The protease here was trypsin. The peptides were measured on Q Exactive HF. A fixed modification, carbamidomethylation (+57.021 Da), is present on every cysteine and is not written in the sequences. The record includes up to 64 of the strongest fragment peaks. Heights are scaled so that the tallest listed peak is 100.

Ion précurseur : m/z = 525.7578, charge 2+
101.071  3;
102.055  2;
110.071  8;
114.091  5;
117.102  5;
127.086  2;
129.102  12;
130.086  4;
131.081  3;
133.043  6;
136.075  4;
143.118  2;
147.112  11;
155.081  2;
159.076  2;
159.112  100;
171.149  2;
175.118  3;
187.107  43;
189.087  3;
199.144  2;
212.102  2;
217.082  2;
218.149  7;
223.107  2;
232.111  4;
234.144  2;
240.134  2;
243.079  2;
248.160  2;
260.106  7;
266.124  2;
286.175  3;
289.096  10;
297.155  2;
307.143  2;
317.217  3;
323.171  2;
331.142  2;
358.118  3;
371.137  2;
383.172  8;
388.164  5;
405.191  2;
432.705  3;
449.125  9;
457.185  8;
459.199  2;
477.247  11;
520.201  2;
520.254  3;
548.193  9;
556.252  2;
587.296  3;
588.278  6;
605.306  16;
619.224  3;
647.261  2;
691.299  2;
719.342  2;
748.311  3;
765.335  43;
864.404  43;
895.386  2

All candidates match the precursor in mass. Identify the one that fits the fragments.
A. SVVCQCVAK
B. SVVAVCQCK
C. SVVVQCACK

Selected: A, SVVCQCVAK. b and y ions matched to peaks: 11 for A, 8 for B and 8 for C.

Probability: 99%
Ion assignments: 159.112 [a2], 765.335 [y6], 864.404 [y7], 187.107 [b2], 605.306 [y5], 129.102 [y1-18], 477.247 [y4], 147.112 [y1], 289.096 [int(CQ)], 548.193 [int(VCQC)], 449.125 [int(CQC)], 383.172 [y6(2+)], 260.106 [int(VC)], 218.149 [y2], 133.043 [imm C(cam)], 588.278 [y5-17], 388.164 [int(VCQ)], 130.086 [y1-17], 232.111 [int(VC-28)], 432.705 [y7(2+)], 748.311 [y6-17], 317.217 [y3], 101.071 [imm Q], 286.175 [b3], 331.142 [int(CVA)], 171.149 [int(VV-28)], 556.252 [b5-18], 199.144 [int(VV)], 459.199 [int(QCVA)]